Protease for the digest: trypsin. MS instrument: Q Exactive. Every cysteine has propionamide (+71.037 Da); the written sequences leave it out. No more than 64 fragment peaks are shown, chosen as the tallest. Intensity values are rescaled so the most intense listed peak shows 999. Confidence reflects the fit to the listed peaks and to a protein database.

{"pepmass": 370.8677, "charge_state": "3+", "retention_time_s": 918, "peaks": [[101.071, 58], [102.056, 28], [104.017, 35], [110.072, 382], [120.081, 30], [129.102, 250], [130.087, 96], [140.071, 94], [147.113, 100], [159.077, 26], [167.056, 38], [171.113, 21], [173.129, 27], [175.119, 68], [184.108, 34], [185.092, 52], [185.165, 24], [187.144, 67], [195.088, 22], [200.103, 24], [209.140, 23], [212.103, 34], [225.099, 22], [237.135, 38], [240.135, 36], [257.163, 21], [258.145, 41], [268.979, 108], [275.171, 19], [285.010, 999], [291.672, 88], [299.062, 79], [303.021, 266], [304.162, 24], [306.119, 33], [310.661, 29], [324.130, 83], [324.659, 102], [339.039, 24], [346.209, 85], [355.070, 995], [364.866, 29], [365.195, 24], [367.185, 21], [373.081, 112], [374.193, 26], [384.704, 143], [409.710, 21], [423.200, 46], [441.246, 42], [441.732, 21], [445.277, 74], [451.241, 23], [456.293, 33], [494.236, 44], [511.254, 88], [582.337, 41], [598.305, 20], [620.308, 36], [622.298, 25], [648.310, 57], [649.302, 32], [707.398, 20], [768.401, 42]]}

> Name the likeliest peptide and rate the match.
QTLGEHVAQK (near certain)

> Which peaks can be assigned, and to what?
a1 at 101.071; Imm-E at 102.056; Imm-H at 110.072; y1-18 at 129.102; y1-17 at 130.087; y1 at 147.113; b2-18 at 212.103; y2-18 at 257.163; y2-17 at 258.145; y2 at 275.171; y5^2 at 291.672; GEH-18 internal at 306.119; GEH internal at 324.130; b6-18^2 at 324.659; y3 at 346.209; p-18^3 at 364.866; p-17^3 at 365.195; b7-18^2 at 374.193; y7^2 at 384.704; b8-18^2 at 409.710; GEHV internal at 423.200; y8^2 at 441.246; y4 at 445.277; b5-18 at 511.254; y5 at 582.337; b6-18 at 648.310; y7 at 768.401

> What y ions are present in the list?
y1, y2, y3, y4, y5, y7 and y8.

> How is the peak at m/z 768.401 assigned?
m/z 768.401, ion y7, the last 7 residues (GEHVAQK), charge 1+.

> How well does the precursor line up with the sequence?
The mass error is -1.5 ppm, as the calculated m/z is 370.8683.